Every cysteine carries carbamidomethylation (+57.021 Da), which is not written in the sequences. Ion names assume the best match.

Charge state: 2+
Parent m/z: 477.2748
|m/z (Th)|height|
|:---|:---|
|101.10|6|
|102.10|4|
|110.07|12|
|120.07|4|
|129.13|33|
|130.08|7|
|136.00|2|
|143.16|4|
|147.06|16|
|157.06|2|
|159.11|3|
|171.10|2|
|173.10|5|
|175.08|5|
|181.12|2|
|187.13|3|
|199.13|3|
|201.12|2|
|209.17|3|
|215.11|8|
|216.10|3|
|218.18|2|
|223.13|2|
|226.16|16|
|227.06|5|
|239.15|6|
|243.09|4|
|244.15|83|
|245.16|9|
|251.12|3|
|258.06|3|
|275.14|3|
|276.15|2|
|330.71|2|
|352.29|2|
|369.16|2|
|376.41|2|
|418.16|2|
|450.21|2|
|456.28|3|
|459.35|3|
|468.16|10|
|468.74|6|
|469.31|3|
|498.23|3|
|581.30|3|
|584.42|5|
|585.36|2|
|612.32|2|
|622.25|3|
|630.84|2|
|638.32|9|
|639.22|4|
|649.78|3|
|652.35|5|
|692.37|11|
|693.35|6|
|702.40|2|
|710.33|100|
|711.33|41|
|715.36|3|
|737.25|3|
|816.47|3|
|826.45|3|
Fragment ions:
147.06: y1 +K
244.15: y2 +P
456.28: y4 +PD
612.32: y5 +R
711.33: y6 +V
243.09: b2 +EI
498.23: b4 +VR
710.33: b6 +PD
129.13: y1-18
226.16: y2-18
692.37: b6-18
215.11: a2
468.16: p-18(2+)
Sequence: EIVRPDPK (prob. 99%)
Chemical formula: C42H72N12O13
Theoretical neutral mass: 952.5342 Da
Matched intensity: 63%
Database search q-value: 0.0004
Taxon: Homo sapiens
Residues whose order the peaks leave open: E1-I2, P5-D6

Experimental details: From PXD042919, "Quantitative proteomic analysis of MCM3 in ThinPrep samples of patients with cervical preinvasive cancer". The sample derives from Homo sapiens. Pilot clinical proteomics study testing whether proteins measured in residual ThinPrep cervical cytology samples (notably MCM3 and EVPL) can discriminate women with no lesion (NILM), ASC-US and low-grade lesion or worse (≥LSIL). These runs are the label-free DDA shotgun analyses of individual patient ThinPrep samples, measured in monthly batches on two Orbitrap instruments; targeted PRM was used for quantification. The sample: material: cervical cytology cells (ThinPrep liquid-based sample); method: Orbitrap Fusion Lumos, DDA. The peptides result from digestion with trypsin. Fragment masses are of low resolution, good to about 0.5 m/z.